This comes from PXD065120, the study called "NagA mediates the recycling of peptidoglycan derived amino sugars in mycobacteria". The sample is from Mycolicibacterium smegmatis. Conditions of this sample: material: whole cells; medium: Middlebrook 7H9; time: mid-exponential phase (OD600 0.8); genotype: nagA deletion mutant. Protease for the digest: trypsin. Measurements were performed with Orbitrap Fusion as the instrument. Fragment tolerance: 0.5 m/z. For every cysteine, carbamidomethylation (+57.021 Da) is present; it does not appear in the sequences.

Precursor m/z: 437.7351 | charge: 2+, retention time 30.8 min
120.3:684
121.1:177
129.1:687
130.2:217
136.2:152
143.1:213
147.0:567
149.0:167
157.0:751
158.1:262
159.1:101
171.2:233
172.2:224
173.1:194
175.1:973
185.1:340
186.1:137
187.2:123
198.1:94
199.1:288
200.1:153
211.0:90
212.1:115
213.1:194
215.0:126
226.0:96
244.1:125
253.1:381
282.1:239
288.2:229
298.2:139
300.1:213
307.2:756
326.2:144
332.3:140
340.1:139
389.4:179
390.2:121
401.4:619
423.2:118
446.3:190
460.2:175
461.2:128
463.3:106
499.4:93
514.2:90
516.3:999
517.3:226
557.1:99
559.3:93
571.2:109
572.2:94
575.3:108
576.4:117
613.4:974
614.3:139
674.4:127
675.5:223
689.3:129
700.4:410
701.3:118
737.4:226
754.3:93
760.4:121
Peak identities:
m/z 288.2: y2+
m/z 401.4: y3+
m/z 516.3: y4+
m/z 613.4: y5+
m/z 307.2: y5++
m/z 700.4: y6+
m/z 244.1: b3-H2O+
m/z 147.0: a2+
m/z 157.0: b2-H2O+ or y1-H2O+
m/z 175.1: b2+ or y1+
m/z 517.3: y4+ iso1
m/z 614.3: y5+ iso1
m/z 701.3: y6+ iso1
Possible identities:
* SSSPDLLR	high
PTMs: none | Monoisotopic mass: 873.4556 Da | Share of listed intensity explained: 43% | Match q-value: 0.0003 | Measured neutral mass: 873.456 Da